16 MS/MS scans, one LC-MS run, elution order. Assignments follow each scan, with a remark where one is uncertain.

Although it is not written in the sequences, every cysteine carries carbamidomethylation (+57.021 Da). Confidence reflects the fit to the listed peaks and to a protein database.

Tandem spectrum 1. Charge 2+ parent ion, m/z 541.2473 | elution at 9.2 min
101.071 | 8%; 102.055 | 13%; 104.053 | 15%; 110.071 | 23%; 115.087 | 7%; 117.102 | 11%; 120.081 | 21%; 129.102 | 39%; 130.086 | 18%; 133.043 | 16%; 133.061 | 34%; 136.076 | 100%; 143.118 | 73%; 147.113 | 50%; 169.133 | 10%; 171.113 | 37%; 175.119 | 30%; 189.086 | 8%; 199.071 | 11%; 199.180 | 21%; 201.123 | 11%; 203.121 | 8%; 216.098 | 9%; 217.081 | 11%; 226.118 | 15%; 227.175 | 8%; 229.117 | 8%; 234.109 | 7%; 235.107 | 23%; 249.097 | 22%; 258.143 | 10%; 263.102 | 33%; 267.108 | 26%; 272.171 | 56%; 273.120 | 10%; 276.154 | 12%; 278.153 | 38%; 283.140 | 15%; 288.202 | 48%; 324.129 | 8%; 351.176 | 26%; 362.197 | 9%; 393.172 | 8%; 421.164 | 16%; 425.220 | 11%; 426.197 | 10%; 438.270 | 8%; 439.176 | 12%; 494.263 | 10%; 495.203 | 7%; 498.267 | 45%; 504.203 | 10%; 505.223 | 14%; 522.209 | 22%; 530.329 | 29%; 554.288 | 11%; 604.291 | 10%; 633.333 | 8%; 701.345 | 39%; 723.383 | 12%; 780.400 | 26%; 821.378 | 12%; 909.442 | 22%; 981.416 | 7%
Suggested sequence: ESYPVNDEK isolated at M+1 (confidence 99%)
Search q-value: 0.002
Labelled peaks:
a1	102.055
y1-H2O	129.102
y1-NH3	130.086
Imm-Y	136.076
y1	147.113
a2	189.086
b2-H2O	199.071
b2	217.081
y2-H2O	258.143
y2	276.154
y6²⁺	351.176
int. PVND	426.197
y4	505.223
y5	604.291
y6	701.345

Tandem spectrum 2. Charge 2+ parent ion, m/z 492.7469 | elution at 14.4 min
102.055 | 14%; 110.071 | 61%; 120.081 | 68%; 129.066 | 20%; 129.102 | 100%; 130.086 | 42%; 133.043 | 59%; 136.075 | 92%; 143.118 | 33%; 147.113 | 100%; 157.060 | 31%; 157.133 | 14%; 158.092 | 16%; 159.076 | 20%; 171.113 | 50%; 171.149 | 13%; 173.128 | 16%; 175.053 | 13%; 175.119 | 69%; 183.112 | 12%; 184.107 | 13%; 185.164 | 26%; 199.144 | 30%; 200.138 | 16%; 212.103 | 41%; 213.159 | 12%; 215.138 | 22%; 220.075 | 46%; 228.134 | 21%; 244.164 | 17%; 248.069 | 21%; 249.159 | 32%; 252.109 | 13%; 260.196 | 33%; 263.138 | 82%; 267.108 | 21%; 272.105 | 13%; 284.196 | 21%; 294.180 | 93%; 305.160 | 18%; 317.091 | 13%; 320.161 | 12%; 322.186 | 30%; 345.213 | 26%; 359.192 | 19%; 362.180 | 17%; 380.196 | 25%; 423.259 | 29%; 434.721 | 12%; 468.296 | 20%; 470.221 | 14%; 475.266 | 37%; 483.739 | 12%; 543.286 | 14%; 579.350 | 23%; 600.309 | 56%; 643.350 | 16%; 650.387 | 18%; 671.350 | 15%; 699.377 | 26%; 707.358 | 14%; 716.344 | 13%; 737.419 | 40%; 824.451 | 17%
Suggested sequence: CSSAGVYLK (confidence 99%)
Error: +4.7 ppm
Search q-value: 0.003
Labelled peaks:
y1-H2O	129.102
y1-NH3	130.086
a1	133.043
Imm-Y	136.075
y1	147.113
a2	220.075
int. AGV	228.134
b2	248.069
y2	260.196
b3-H2O	317.091
int. GVY	320.161
y3	423.259
p-H2O²⁺	483.739
y5	579.350
y6	650.387
y7	737.419
y8	824.451

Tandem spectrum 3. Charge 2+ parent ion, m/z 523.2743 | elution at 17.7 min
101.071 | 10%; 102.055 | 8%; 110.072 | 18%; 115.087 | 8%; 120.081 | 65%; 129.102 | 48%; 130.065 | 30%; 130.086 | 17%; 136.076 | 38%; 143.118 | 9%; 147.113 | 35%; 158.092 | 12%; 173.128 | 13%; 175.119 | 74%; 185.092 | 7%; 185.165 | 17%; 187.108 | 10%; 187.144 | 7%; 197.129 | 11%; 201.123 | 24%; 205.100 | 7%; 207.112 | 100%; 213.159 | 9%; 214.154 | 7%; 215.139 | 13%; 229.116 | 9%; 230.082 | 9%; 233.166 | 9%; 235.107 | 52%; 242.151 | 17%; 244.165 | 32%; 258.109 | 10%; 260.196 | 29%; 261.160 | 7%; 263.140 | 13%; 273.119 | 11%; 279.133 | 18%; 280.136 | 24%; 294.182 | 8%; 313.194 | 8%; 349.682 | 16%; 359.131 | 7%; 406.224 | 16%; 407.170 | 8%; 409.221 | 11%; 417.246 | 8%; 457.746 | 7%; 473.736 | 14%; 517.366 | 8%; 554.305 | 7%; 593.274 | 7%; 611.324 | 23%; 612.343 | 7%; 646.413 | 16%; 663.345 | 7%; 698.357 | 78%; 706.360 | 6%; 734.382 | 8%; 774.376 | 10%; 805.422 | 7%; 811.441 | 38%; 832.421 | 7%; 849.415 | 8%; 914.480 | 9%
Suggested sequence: SFISGHIER (confidence 99%)
Error: -1.1 ppm
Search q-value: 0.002
Labelled peaks:
Imm-E	102.055
Imm-H	110.072
Imm-F	120.081
y1-NH3	158.092
int. IS-CO	173.128
y1	175.119
int. IS	201.123
a2	207.112
int. FI-CO	233.166
b2	235.107
int. FI	261.160
y6²⁺	349.682
y7²⁺	406.224
y3	417.246
y4	554.305
y5	611.324
y6	698.357
y7	811.441

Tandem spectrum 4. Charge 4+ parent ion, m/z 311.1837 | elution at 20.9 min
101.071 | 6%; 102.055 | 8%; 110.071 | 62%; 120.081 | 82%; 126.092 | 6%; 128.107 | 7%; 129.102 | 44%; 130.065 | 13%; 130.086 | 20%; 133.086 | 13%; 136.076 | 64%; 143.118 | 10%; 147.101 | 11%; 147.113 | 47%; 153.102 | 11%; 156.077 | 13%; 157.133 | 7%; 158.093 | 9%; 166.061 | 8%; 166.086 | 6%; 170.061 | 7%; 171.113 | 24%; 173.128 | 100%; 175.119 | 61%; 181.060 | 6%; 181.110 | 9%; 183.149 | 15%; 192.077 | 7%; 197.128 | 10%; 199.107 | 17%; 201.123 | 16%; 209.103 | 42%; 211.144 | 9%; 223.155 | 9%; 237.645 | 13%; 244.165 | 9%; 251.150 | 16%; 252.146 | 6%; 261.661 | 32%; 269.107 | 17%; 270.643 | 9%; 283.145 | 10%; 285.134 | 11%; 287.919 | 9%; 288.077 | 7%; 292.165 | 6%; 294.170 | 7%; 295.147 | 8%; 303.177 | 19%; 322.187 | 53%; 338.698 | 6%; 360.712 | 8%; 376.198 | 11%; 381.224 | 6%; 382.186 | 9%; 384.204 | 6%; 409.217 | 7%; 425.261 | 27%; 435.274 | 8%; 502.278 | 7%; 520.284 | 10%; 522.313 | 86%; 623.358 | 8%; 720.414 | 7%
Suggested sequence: SLAHLPTPIHR (confidence 99%)
Error: +1.3 ppm
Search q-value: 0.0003
Labelled peaks:
Imm-H	110.071
y1-NH3	158.093
a2	173.128
y1	175.119
b2	201.123
a3	244.165
y4²⁺	261.661
y2-NH3	295.147
y5-H2O²⁺	303.177
int. LAH	322.187
b7²⁺	360.712
a4	381.224
b4	409.217
y3	425.261
int. LAHL	435.274
b5	522.313
y5	623.358
b7	720.414

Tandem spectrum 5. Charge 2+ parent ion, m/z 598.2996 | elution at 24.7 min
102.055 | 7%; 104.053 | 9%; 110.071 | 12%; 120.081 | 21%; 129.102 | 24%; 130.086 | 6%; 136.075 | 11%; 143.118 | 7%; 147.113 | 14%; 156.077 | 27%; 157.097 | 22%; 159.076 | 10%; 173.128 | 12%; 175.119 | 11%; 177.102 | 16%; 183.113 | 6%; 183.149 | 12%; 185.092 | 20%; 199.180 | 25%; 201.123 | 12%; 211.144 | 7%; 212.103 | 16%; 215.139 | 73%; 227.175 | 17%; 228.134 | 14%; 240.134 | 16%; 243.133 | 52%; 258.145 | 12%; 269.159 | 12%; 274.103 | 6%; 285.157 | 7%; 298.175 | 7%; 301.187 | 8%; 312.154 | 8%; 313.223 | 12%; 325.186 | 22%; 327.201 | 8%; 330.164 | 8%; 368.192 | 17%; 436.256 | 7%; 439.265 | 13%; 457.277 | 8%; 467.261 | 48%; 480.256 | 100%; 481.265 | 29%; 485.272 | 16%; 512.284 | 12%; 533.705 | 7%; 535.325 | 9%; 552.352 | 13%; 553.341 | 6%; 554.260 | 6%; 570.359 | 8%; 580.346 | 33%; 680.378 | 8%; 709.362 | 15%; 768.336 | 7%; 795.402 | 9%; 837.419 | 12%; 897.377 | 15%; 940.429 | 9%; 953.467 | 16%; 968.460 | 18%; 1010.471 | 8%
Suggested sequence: IESADSIPNLH (confidence 99%)
Error: -2.9 ppm
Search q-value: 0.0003
Labelled peaks:
Imm-E	102.055
Imm-H	110.071
y1	156.077
a2	215.139
b2	243.133
y2	269.159
int. SAD	274.103
int. SIP	298.175
b3-H2O	312.154
int. IPN	325.186
b3	330.164
y4	480.256
y6	680.378
y7	795.402
y9	953.467

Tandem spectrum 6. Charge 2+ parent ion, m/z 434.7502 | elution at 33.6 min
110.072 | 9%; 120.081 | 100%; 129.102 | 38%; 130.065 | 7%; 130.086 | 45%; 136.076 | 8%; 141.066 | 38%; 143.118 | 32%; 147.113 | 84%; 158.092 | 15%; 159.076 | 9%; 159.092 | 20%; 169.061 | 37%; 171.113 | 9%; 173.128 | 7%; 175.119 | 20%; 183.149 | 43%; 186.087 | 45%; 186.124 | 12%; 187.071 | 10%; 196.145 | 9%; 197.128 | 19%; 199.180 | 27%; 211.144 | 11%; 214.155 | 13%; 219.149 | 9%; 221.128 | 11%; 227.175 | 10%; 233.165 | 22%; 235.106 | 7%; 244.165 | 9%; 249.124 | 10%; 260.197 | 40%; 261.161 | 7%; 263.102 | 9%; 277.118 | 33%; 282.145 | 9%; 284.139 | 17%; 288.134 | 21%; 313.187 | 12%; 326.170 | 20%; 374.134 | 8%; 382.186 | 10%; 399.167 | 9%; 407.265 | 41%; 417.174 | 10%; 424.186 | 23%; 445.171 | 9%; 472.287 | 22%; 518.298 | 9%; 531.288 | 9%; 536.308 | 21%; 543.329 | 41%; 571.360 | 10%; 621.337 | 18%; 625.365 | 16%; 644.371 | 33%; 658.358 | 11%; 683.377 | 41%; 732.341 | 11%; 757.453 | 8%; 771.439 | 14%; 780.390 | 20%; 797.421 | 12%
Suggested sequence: PLDPWLK (confidence 95%)
Error: +0.5 ppm
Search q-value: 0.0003
From protein: UDP-glucose 6-dehydrogenase 4 (UGD4, Q9FM01)
Labelled peaks:
y1-H2O	129.102
y1-NH3	130.086
y1	147.113
Imm-W	159.092
a2	183.149
b2	211.144
y2	260.197
b3	326.170
int. DPW	399.167
y4	543.329
y5	658.358
y6	771.439

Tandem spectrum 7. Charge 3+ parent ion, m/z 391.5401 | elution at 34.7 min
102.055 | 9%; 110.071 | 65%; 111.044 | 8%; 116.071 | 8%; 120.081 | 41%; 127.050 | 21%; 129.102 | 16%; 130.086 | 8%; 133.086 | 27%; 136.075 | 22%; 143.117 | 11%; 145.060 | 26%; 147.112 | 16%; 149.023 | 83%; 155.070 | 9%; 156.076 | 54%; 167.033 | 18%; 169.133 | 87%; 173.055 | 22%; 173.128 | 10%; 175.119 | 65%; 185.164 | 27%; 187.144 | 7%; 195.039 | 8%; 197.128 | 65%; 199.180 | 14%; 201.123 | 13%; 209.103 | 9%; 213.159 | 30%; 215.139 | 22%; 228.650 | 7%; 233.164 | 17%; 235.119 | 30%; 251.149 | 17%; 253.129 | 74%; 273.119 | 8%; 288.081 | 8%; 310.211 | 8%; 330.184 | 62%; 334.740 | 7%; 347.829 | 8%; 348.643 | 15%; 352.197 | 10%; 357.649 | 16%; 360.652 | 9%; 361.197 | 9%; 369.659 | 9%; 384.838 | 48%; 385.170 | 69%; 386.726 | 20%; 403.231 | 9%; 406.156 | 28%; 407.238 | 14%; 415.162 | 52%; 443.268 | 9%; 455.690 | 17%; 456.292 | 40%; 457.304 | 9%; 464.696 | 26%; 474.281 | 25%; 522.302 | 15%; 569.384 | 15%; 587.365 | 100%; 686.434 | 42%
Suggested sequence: DGDLLHAVVPH (confidence 99%)
Error: -0.1 ppm
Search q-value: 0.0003
From protein: Dihydroorotase, mitochondrial (PYR4, O04904)
Labelled peaks:
Imm-H	110.071
a2	145.060
y1	156.076
b2	173.055
y2-H2O	235.119
y2	253.129
b3	288.081
y6²⁺	330.184
y3	352.197
y7²⁺	386.726
int. HAVV	407.238
y8²⁺	443.268
y5	522.302

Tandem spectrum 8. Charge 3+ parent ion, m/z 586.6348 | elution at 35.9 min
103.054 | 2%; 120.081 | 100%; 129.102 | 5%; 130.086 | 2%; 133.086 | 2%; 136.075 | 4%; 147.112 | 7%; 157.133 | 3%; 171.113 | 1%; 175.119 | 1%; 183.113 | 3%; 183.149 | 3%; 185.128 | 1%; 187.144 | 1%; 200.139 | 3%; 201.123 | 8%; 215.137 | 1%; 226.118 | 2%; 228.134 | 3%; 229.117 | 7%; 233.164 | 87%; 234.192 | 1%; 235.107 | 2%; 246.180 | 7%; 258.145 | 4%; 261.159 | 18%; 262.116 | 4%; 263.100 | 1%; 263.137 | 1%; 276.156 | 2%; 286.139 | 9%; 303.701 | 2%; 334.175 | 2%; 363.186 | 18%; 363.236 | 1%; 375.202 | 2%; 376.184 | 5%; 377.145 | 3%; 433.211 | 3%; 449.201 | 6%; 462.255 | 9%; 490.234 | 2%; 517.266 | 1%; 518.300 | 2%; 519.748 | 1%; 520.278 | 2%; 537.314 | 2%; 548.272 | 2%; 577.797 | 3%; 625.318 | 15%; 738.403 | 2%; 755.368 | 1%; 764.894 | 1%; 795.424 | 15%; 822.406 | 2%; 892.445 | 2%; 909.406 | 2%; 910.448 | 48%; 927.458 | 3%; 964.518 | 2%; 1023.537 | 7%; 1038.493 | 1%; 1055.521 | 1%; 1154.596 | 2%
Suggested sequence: IDFNIVQTAHQEDVK isolated at M+1 (confidence 99%)
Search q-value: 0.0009
Labelled peaks:
Imm-F	120.081
y1-H2O	129.102
y1-NH3	130.086
y1	147.112
a2	201.123
b2	229.117
y2	246.180
int. FNI	375.202
b3	376.184
int. DFN	377.145
b4	490.234
y9-NH3²⁺	519.748
y10²⁺	577.797
b11-H2O²⁺	625.318
y6	755.368
y13²⁺	764.894
y14²⁺	822.406
y8	927.458
y9-NH3	1038.493
y9	1055.521
y10	1154.596

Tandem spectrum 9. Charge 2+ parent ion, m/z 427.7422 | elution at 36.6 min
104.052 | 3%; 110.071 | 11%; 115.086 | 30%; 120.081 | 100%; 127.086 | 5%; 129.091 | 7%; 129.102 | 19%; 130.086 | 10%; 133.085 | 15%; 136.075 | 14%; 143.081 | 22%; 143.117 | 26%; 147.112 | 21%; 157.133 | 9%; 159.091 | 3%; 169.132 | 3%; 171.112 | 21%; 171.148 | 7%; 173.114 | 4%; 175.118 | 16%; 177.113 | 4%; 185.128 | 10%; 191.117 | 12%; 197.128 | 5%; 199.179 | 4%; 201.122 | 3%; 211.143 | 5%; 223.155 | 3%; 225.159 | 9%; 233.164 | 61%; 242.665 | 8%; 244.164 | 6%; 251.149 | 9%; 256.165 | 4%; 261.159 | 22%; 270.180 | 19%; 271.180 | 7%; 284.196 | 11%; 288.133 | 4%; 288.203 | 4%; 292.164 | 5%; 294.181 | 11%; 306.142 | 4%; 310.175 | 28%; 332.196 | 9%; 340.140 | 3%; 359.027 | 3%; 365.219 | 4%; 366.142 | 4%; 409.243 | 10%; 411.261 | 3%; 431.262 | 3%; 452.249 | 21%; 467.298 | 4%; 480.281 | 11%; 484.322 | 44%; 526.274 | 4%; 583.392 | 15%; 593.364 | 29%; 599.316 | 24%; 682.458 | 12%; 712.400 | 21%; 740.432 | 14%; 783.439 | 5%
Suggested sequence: AALFSAFK (confidence 99%)
Error: +0.1 ppm
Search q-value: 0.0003
Labelled peaks:
a2	115.086
Imm-F	120.081
y1-H2O	129.102
y1-NH3	130.086
b2	143.081
y1	147.112
b3	256.165
int. FSA-H2O	288.133
y2	294.181
int. FSA	306.142
int. ALF	332.196
y3	365.219
y4	452.249
y5	599.316
y6	712.400
y7	783.439

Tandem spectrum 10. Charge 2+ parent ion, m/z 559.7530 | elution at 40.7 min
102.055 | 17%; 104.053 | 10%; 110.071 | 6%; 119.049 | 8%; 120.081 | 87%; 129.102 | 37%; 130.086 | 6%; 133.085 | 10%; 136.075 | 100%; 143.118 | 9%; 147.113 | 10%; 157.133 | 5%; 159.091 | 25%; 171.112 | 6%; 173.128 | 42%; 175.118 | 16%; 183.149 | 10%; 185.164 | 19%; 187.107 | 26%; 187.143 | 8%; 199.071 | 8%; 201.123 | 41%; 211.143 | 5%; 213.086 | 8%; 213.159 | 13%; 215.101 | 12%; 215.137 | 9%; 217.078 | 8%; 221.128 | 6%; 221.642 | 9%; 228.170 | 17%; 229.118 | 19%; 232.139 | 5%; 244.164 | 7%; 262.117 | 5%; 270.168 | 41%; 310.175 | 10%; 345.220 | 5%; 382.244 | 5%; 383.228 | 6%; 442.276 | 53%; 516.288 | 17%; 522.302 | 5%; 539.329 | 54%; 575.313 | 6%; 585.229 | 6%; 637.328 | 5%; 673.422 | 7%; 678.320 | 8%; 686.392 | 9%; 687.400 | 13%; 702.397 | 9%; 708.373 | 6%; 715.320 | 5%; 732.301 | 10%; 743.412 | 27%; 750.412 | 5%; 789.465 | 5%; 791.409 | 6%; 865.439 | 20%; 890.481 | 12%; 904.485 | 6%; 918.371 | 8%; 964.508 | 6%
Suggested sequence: SLWFCDYK (confidence 70%) / other (confidence 30%)
Labelled peaks:
Imm-F	120.081
y1-H2O	129.102
y1-NH3	130.086
Imm-Y	136.075
y1	147.113
Imm-W	159.091
a2	173.128
b2	201.123
y2	310.175
y4	585.229
y5	732.301
y6	918.371

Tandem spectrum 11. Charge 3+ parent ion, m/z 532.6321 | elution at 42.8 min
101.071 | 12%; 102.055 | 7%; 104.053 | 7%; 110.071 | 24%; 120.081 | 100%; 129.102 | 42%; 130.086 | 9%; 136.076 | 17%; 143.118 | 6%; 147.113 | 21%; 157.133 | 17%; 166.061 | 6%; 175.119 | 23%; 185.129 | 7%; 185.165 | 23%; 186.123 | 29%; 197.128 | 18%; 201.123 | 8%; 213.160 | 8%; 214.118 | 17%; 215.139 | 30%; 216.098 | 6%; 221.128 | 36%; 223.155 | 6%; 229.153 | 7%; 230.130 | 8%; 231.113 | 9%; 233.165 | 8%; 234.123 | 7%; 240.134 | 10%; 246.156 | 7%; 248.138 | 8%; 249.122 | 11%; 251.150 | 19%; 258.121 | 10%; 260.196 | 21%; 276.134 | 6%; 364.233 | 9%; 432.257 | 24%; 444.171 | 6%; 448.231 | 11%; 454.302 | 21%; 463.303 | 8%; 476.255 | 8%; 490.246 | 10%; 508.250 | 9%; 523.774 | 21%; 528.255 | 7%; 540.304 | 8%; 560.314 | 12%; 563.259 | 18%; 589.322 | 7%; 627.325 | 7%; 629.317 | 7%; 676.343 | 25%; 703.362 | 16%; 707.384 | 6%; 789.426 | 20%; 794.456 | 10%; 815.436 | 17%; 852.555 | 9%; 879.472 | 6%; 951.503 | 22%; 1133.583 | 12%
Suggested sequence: VLLHPSFVNVDDIK (confidence 99%)
Error: +1.6 ppm
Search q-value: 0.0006
Labelled peaks:
Imm-H	110.071
Imm-F	120.081
y1-H2O	129.102
y1-NH3	130.086
y1	147.113
a2	185.165
b2	213.160
y2	260.196
int. LLH	364.233
int. NVDD	444.171
b4	463.303
y4	490.246
y5	589.322
y6	703.362
b7	794.456
y10	1133.583

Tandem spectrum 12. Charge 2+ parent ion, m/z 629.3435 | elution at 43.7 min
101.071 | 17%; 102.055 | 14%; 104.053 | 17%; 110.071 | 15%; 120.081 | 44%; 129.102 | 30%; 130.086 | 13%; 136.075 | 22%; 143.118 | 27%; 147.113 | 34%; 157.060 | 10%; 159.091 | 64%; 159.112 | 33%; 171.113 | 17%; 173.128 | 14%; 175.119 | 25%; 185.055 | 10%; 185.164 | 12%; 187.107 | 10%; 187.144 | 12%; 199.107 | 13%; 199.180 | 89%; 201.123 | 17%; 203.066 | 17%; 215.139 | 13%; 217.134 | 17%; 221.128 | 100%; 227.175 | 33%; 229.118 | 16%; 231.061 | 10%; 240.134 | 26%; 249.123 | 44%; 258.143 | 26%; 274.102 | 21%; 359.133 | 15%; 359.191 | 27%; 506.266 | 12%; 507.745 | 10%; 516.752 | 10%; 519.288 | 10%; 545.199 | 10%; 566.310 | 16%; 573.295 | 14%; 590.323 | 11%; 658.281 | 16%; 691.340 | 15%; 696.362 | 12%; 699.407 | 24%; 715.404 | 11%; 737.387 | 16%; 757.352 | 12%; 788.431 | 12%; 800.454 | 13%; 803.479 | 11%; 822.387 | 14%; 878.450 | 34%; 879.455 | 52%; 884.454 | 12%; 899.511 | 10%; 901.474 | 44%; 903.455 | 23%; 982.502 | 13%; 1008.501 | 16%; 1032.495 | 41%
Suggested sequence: GLSVGEAENLLR (confidence 70%) / other (confidence 30%)
Labelled peaks:
Imm-E	102.055
a2	143.118
b2	171.113
y1	175.119
b3-H2O	240.134
b3	258.143
y6	715.404
y8-NH3	884.454
y8	901.474

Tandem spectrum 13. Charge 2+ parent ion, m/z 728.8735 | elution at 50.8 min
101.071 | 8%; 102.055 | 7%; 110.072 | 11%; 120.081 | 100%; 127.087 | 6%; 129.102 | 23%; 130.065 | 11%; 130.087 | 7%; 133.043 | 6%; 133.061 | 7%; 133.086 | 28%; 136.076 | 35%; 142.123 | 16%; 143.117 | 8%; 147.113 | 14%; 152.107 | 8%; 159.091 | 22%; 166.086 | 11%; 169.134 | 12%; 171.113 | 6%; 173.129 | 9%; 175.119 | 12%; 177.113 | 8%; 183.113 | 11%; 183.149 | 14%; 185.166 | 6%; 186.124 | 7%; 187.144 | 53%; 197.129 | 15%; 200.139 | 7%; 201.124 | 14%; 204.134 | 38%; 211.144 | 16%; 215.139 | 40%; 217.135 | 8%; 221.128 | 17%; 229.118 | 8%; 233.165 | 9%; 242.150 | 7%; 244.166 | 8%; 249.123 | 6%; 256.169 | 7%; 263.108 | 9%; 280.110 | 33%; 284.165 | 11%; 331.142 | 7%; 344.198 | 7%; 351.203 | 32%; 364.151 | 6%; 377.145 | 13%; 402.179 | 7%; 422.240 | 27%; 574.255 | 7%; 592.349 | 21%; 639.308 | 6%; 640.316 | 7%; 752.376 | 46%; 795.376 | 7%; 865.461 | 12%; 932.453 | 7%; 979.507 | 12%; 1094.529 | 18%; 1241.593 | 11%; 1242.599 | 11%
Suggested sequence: LTFDNICGLAFGK isolated at M+1 (confidence 99%)
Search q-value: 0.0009
Labelled peaks:
Imm-F	120.081
y1-H2O	129.102
y1-NH3	130.087
Imm-C(cam)	133.043
int. GL-CO	143.117
y1	147.113
int. GL	171.113
y2-H2O	186.124
a2	187.144
b2-H2O	197.129
y2	204.134
b2	215.139
int. TF-CO	221.128
int. GLA	242.150
int. TF	249.123
int. ICG	331.142
b3-H2O	344.198
y3	351.203
int. TFD	364.151
int. FDN	377.145
int. CGLA	402.179
y4	422.240
b5-NH3	574.255
y6	592.349
y7	752.376
y8	865.461
y9	979.507
y10	1094.529
y11	1241.593
y11+i	1242.599

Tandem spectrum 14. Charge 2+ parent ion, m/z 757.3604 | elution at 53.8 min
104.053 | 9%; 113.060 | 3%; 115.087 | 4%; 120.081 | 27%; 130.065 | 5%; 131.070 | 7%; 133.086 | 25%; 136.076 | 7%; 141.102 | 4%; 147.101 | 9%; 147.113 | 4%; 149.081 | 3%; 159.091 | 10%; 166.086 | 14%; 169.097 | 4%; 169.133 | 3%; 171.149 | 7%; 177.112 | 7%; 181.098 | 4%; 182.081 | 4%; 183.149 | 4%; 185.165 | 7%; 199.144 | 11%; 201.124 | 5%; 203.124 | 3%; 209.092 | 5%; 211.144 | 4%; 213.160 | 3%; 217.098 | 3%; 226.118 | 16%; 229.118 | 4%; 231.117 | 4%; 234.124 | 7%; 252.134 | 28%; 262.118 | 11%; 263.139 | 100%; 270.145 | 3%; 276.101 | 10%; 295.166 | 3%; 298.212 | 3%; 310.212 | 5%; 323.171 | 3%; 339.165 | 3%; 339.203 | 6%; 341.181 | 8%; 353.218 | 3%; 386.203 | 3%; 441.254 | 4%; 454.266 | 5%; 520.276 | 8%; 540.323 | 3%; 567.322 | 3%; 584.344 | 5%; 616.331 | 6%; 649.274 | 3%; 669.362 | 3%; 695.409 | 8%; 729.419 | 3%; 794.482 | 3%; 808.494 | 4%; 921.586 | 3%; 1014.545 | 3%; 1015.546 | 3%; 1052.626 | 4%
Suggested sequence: NFSNWPTFPQLY (confidence 50%) / other (confidence 50%)
Labelled peaks:
Imm-F	120.081
Imm-Y	136.076
Imm-W	159.091
y1	182.081
a2	234.124
b2	262.118
y2	295.166
y4	520.276
b5	649.274

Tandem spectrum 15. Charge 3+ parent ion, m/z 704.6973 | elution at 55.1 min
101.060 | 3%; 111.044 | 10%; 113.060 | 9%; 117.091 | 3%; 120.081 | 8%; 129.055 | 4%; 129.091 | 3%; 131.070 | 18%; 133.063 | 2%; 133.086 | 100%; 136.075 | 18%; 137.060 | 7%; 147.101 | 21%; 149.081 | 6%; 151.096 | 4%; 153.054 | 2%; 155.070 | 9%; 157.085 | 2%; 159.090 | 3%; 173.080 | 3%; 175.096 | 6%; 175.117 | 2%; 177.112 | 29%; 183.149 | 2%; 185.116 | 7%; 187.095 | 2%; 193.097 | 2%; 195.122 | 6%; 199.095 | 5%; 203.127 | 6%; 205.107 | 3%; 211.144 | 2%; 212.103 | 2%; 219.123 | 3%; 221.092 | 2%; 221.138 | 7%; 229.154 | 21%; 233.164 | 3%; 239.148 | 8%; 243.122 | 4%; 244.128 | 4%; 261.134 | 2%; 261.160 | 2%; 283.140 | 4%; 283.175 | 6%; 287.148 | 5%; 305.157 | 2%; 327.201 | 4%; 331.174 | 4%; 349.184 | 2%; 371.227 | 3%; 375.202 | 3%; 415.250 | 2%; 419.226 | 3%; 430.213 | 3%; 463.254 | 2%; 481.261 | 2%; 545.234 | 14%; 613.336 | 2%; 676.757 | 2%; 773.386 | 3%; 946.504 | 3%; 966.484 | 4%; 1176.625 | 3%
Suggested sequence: IGGGPLGEGLDPLYPGGAFDPL (confidence 60%) / other (confidence 40%)
Labelled peaks:
Imm-F	120.081
Imm-Y	136.075
y2-H2O	211.144
y2	229.154
y8	773.386
b11	966.484
b13	1176.625

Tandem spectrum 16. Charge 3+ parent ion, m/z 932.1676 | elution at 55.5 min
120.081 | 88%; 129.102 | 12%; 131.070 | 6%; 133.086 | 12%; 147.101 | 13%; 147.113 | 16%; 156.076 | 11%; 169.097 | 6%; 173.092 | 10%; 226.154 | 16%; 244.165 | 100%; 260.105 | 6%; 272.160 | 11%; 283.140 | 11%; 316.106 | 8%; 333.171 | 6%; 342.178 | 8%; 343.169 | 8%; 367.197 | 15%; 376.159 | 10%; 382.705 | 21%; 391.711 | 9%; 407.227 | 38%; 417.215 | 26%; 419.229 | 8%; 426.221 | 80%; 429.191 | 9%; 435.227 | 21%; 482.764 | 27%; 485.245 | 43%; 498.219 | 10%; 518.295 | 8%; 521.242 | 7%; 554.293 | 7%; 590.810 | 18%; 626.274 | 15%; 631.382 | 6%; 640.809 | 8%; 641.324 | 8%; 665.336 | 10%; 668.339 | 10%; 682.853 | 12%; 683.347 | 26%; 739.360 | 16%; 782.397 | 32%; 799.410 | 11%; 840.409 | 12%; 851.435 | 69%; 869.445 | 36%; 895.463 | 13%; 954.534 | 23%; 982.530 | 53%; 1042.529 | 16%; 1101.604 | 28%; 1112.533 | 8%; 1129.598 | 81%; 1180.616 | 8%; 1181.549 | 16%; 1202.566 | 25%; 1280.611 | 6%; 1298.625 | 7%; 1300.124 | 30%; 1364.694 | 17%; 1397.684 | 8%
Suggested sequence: TAVFVLSTLQQIEPSPGQVSALVLCH (confidence 90%)
Error: +2.7 ppm
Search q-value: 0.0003
Labelled peaks:
Imm-F	120.081
y1	156.076
b2	173.092
a3	244.165
b3	272.160
int. PGQ	283.140
y2	316.106
b4	419.229
y3	429.191
b5	518.295
y11²⁺	590.810
b6	631.382
y13²⁺	682.853
y7	799.410
y11	1180.616
y13	1364.694

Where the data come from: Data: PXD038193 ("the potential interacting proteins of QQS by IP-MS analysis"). Taxonomy: Arabidopsis thaliana. Sample conditions: material: anthers; time: flower stage 12-15; genotype: wild type; extract: anti-FLAG immunoprecipitation. Cleavage enzyme: trypsin. Data were collected with HCD fragmentation on LTQ.